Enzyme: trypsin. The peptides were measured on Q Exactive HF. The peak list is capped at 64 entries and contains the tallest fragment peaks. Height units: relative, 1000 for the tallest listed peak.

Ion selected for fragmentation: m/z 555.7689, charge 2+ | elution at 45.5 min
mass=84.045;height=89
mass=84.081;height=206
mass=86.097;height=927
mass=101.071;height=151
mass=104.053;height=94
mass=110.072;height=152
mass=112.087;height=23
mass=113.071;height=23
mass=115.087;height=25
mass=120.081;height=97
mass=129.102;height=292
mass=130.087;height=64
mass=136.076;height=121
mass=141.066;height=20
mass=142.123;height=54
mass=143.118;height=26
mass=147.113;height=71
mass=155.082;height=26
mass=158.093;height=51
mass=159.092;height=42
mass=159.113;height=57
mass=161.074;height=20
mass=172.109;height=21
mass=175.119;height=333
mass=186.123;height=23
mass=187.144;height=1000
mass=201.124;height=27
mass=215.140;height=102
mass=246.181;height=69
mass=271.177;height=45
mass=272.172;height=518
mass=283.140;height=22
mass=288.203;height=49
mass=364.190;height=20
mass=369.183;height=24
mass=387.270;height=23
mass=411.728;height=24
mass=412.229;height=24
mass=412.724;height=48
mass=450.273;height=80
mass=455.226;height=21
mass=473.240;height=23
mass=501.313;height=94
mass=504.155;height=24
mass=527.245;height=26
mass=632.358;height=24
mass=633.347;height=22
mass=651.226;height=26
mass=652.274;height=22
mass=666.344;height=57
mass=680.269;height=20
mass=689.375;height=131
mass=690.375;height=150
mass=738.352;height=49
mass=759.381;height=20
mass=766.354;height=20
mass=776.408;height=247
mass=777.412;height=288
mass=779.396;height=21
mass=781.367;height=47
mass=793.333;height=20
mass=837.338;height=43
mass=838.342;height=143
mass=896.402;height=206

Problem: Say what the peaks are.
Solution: y1+ +K 147.113; y2+ +V 246.181; y4+ +GF 450.273; y6+ +TD 666.344; y7+ +D 781.367; y8+ +D 896.402; b2+ +TI 215.140; y1-H2O+ 129.102; y1-NH3+ 130.087; a2+ 187.144; imm K-NH3 84.081; imm L/I 86.097; imm F 120.081

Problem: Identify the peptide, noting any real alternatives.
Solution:
  TIDDTDGFVK (very strong)